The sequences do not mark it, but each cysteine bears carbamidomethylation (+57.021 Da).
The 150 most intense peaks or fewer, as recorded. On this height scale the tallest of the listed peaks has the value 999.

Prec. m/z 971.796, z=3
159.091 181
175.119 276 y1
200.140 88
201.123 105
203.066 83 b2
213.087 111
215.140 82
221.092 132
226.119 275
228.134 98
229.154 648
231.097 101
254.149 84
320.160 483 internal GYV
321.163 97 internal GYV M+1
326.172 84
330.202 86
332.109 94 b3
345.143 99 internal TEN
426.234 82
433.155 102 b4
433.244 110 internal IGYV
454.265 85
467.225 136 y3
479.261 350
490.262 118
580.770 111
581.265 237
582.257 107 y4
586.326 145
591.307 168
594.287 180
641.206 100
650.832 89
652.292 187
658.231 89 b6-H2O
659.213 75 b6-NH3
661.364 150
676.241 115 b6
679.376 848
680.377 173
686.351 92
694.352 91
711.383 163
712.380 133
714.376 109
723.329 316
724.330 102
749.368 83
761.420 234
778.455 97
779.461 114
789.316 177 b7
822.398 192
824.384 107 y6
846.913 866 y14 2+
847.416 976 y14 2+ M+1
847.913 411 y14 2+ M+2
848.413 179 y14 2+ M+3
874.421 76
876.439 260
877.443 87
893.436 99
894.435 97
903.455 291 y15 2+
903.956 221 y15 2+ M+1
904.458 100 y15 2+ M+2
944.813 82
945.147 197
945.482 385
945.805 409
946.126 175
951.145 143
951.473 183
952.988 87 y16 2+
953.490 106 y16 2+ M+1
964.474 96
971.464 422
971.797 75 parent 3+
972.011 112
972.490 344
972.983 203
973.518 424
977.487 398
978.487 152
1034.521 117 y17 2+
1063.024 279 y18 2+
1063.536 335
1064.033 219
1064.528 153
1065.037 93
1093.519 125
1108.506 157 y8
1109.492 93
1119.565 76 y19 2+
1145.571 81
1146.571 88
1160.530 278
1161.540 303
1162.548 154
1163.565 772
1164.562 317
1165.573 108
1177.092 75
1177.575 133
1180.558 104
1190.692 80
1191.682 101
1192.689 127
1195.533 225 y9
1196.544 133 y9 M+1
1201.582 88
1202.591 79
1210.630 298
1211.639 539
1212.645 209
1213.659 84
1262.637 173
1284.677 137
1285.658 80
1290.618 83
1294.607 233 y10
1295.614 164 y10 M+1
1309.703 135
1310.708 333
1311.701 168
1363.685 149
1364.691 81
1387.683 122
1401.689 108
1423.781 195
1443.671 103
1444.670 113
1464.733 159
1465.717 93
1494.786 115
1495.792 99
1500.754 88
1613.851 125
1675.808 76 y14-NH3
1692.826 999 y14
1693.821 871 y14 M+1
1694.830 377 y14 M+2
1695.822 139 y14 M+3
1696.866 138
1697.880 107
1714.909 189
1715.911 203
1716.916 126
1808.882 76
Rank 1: SDETENIGYVIPTTVVSHFLEDYER
Estimated probability: 99%
Alternatives: none found
Elemental formula: C129H193N31O46; Calculated mass: 2912.3716 Da; Bond coverage: 16 of 24; Observed mass: 2912.366 Da

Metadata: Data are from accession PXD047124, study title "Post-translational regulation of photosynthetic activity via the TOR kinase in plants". Sample organism: Nicotiana benthamiana. For digestion, trypsin was used. Instrument: Q Exactive, HCD.